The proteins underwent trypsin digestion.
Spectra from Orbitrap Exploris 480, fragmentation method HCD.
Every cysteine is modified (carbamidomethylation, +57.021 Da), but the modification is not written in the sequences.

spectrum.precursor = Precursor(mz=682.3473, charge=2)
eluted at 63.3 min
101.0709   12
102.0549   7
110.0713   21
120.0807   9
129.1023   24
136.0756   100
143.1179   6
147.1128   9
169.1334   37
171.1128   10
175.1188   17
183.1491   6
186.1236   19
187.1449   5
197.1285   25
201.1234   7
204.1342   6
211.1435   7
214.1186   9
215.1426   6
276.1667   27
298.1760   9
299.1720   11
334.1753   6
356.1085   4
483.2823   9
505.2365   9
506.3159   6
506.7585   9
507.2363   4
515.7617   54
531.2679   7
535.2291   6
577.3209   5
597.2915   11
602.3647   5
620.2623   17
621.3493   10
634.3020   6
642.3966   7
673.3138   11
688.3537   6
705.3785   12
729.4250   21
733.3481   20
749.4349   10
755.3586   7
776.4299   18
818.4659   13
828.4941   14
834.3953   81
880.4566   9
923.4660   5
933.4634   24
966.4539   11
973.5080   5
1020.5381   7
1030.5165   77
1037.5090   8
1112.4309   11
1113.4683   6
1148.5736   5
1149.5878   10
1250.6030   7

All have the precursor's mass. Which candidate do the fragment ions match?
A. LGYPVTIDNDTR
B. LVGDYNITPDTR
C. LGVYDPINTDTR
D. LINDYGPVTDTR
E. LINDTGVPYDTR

A, namely LGYPVTIDNDTR. Count of matched b and y ions: 14 for A, 4 for B, 6 for C, 5 for D and 4 for E.

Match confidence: 0.99
Peak identities:
mz,ion
175.12,y1
276.17,y2
505.24,y4
620.26,y5
733.35,y6
834.40,y7
933.46,y8
1030.52,y9
515.76,y9++
597.29,y10++
1250.60,y11
171.11,b2
334.18,b3
973.51,b9
506.76,y9-H2O++
143.12,a2
169.13,int PV-CO
197.13,int PV
201.12,int VT
298.18,int PVT
136.08,Imm-Y